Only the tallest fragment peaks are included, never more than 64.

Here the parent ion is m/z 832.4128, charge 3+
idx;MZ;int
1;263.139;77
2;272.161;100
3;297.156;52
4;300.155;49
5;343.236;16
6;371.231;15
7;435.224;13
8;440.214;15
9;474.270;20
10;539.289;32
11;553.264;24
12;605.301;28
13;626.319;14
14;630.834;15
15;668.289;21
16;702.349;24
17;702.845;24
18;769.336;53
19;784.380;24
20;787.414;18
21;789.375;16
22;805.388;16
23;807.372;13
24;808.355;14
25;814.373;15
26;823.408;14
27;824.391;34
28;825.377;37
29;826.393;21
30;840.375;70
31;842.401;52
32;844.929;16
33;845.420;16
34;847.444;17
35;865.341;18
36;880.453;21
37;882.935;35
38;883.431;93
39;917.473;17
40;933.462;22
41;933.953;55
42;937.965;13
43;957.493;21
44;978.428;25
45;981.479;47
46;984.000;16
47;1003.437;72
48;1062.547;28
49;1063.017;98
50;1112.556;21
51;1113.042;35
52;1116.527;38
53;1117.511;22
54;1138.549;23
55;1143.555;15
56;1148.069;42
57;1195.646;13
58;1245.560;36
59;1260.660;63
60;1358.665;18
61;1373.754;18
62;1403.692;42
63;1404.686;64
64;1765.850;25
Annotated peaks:
474.27,y4
789.38,y7
917.47,y8
1260.66,y11
630.83,y11++
1373.75,y12
787.41,y14++
844.93,y15++
880.45,y16++
937.97,y17++
981.48,y18++
1063.02,y19++
1112.56,y20++
1148.07,y21++
272.16,b3
371.23,b4
845.42,b16-NH3++
343.24,a4
300.16,int(EAV)
Putative IDs: {"TVAVYSDADAELPFVKEADEAVR": 0.99}
Mods: none; Theoretical neutral mass: 2494.2227 Da; Intensity explained: 30%; Cleavages seen: 13 of 22; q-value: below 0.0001; Neutral mass: 2494.217 Da

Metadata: In terms of species, the sample is from Myxococcus xanthus. Experimental condition: material: cells; treatment: biotin 100 µM and cephalexin 35 µg/ml; time: 4 h; medium: 1% CTT liquid medium; extract: streptavidin enrichment of biotinylated proteins, on-bead tryptic digest. The sample was digested using trypsin. The spectra come from Orbitrap Exploris 480, and fragmentation was by HCD.